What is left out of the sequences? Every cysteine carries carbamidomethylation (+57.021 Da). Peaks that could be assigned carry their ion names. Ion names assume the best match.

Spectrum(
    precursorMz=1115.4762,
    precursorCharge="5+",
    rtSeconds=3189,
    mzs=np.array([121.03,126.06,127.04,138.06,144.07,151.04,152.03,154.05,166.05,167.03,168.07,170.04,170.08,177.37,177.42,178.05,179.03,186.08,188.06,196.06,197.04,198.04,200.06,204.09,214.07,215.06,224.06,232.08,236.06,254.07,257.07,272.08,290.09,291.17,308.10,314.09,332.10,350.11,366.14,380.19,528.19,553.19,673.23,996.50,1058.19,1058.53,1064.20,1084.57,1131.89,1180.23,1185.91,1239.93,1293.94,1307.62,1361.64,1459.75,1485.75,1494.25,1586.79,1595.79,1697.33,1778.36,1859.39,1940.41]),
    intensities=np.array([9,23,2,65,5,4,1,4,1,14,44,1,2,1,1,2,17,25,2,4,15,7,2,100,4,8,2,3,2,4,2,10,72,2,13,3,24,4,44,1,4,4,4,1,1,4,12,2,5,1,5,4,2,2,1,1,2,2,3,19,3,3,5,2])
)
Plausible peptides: unassigned

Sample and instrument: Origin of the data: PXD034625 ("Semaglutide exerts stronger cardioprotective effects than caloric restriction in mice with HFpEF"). The sample analysed here came from Mus musculus. Sample conditions: material: blood plasma. The peptides come from proteins digested with trypsin. Fragment ions were generated by HCD.